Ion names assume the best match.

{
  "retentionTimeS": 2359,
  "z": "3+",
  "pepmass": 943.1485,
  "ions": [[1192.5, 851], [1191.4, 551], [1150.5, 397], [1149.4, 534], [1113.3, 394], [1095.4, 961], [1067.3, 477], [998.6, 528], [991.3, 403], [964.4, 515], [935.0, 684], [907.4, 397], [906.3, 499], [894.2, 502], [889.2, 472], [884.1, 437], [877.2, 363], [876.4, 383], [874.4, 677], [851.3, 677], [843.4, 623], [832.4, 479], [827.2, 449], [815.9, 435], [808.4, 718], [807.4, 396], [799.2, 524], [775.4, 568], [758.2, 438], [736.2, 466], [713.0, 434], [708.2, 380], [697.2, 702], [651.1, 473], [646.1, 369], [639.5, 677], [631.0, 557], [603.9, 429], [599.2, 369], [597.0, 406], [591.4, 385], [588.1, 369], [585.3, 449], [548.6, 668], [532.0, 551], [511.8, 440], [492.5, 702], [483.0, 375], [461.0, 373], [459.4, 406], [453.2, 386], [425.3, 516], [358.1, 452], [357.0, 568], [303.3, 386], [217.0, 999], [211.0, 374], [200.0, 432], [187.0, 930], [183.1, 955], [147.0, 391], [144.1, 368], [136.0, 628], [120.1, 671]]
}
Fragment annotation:
147.0  y1
884.1  y7
998.6  y8
1095.4  y9
697.2  y12++
357.0  b4
964.4  b9
187.0  a2
120.1  imm F
Interpretation: DVAAPIHLFLNPFPISPNC[Carbamidomethyl]FEIGMK (90%)
PTMs: carbamidomethylation on C19
Calculated mass: 2826.4237 Da
Precursor mass error: -0.0 ppm
Matched intensity: 17%
Bond coverage: 7 of 24
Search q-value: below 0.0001

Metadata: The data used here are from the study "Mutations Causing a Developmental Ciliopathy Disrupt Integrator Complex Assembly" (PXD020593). The study's record names Drosophila melanogaster and Homo sapiens. Recorded for this sample: strain: S2. Proteolytic enzyme: trypsin. The measurements were made on Orbitrap Fusion. The fragment scans are low resolution (about ±0.5 m/z).